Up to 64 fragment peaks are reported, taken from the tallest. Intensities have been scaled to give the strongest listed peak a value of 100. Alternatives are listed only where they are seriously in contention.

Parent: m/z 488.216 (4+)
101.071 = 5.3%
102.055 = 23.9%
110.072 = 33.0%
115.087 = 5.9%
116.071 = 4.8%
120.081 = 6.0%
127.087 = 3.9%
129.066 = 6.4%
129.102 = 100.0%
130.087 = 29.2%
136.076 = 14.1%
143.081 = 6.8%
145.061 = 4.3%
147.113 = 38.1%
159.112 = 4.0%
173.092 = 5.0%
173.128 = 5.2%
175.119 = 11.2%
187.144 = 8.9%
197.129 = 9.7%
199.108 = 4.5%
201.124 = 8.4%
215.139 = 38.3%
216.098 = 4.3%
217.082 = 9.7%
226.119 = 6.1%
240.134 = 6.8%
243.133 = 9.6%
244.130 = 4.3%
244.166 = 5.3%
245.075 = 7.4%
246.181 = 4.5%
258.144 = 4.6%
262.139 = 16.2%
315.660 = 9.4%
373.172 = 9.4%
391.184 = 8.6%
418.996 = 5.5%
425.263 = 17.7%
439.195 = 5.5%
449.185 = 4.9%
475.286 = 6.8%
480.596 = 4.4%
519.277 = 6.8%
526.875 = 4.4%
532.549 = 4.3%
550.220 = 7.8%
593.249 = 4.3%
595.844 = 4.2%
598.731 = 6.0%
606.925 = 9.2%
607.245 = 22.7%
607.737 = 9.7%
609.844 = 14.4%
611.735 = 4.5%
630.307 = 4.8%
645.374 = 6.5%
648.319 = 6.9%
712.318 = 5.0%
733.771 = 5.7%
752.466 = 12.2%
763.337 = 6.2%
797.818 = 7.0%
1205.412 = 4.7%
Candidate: IEIKDEDDDNDEKEDK
Estimated probability: 99%
Also possible: none close
Calculated mass: 1948.8385 Da
Backbone bonds with an ion: 11 of 15
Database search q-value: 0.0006
From protein: RH42110p (Dmel\CG11123, Q7JX95)
Residues: 321-336
Protein's organism: Drosophila melanogaster
Precursor neutral mass: 1948.835 Da
Order not fixed by the main ion series: I1-E2, D5-E6
Fragment assignments:
101.071 = 5.3% [?]
102.055 = 23.9% [Imm-E]
110.072 = 33.0% [?]
115.087 = 5.9% [?]
116.071 = 4.8% [?]
120.081 = 6.0% [?]
127.087 = 3.9% [?]
129.066 = 6.4% [?]
129.102 = 100.0% [y1-H2O]
130.087 = 29.2% [y1-NH3]
136.076 = 14.1% [?]
143.081 = 6.8% [?]
145.061 = 4.3% [?]
147.113 = 38.1% [y1]
159.112 = 4.0% [?]
173.092 = 5.0% [?]
173.128 = 5.2% [?]
175.119 = 11.2% [?]
187.144 = 8.9% [?]
197.129 = 9.7% [?]
199.108 = 4.5% [?]
201.124 = 8.4% [?]
215.139 = 38.3% [a2]
216.098 = 4.3% [?]
217.082 = 9.7% [?]
226.119 = 6.1% [?]
240.134 = 6.8% [?]
243.133 = 9.6% [b2]
244.130 = 4.3% [y2-H2O]
244.166 = 5.3% [?]
245.075 = 7.4% [?]
246.181 = 4.5% [?]
258.144 = 4.6% [?]
262.139 = 16.2% [y2]
315.660 = 9.4% [y5-H2O^2]
373.172 = 9.4% [y3-H2O]
391.184 = 8.6% [y3]
418.996 = 5.5% [?]
425.263 = 17.7% [?]
439.195 = 5.5% [y7^2]
449.185 = 4.9% [?]
475.286 = 6.8% [?]
480.596 = 4.4% [?]
519.277 = 6.8% [y4]
526.875 = 4.4% [?]
532.549 = 4.3% [?]
550.220 = 7.8% [?]
593.249 = 4.3% [?]
595.844 = 4.2% [?]
598.731 = 6.0% [?]
606.925 = 9.2% [?]
607.245 = 22.7% [?]
607.737 = 9.7% [?]
609.844 = 14.4% [?]
611.735 = 4.5% [y10^2]
630.307 = 4.8% [y5-H2O]
645.374 = 6.5% [?]
648.319 = 6.9% [y5]
712.318 = 5.0% [?]
733.771 = 5.7% [y12^2]
752.466 = 12.2% [?]
763.337 = 6.2% [y6]
797.818 = 7.0% [y13^2]
1205.412 = 4.7% [?]

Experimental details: The biological source of the sample is Drosophila melanogaster. Peptides were produced with trypsin as the protease. Fragmentation by HCD; spectra measured on Q Exactive.